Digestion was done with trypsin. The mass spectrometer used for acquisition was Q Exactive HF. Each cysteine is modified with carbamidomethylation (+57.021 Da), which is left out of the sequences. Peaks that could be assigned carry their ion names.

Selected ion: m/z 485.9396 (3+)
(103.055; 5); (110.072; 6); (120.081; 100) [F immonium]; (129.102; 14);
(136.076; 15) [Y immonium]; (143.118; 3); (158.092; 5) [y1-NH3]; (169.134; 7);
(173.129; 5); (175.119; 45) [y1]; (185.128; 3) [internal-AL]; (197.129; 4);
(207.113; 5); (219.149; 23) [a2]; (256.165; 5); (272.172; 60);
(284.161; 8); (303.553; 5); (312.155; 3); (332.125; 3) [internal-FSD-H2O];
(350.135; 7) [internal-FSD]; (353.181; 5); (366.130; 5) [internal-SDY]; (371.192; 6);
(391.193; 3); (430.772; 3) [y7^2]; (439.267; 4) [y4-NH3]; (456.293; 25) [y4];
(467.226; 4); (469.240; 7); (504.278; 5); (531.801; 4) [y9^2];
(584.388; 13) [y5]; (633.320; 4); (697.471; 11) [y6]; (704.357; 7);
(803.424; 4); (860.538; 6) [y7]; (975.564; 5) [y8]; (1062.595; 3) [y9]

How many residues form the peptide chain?
12 residues in total.

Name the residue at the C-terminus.
Arginine, i.e. R.

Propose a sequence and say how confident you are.
FVFSDYLKPALR, very high

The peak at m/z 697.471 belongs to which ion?
m/z 697.471 is assigned as y6, that is, the last 6 residues (LKPALR), charge 1+.

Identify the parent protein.
Transketolase (tkt, P66962), residues 434 to 445.